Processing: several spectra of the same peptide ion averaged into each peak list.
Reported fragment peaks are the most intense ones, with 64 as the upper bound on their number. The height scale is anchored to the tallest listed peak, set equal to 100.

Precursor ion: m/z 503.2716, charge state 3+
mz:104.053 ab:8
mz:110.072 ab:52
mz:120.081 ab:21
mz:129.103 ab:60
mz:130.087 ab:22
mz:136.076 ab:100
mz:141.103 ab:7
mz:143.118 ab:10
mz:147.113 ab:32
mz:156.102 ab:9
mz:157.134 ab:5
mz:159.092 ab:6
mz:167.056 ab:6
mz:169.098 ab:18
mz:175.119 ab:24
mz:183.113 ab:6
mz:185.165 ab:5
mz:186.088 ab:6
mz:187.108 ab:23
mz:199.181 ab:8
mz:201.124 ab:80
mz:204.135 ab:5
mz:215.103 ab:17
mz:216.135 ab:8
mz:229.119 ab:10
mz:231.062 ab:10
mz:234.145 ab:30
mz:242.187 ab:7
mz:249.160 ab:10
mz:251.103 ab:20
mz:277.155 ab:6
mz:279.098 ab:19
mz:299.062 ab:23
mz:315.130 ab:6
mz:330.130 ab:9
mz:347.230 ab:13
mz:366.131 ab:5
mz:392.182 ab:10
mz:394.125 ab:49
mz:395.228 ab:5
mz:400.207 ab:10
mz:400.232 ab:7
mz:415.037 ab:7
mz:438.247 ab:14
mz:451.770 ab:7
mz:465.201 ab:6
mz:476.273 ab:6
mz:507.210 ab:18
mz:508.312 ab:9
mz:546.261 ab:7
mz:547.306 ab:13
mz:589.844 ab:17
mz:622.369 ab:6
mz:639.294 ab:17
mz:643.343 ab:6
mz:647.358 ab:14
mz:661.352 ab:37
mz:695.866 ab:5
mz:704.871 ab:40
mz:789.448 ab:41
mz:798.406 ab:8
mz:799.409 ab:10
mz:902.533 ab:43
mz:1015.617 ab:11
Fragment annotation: y1-H2O+ at 129.10, y1-NH3+ at 130.09, imm(Y) at 136.08, y1+ at 147.11, int(LS-H2O) at 183.11, int(NA) at 186.09, a2+ at 187.11, int(LS) at 201.12, b2+ at 215.10, y2-H2O+ at 216.14, int(DD) at 231.06, y2+ at 234.15, int(IK) at 242.19, int(YI-CO) at 249.16, int(DY-CO) at 251.10, int(YI) at 277.16, int(DY) at 279.10, int(NAE) at 315.13, b3+ at 330.13, y3+ at 347.23, int(DYI) at 392.18, int(DDY) at 394.13, y7++ at 395.23, y8++ at 451.77, y4+ at 476.27, int(DDYI) at 507.21, y9++ at 508.31, y5+ at 547.31, y10++ at 589.84, y6-H2O+ at 643.34, y11++ at 647.36, y6+ at 661.35, y12-H2O++ at 695.87, y12++ at 704.87, y7+ at 789.45, y8+ at 902.53, y9+ at 1015.62
Best match: VDDYIIKNAELSK
Estimated probability: 0.99
Other contenders: none
Theoretical neutral mass: 1506.7930 Da; Source protein: Pole-localizer protein TmaR (tmaR, P0A8M6); Protein positions: 76-88; Species: Escherichia coli

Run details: organism=Escherichia coli. Method used for fragmentation: HCD.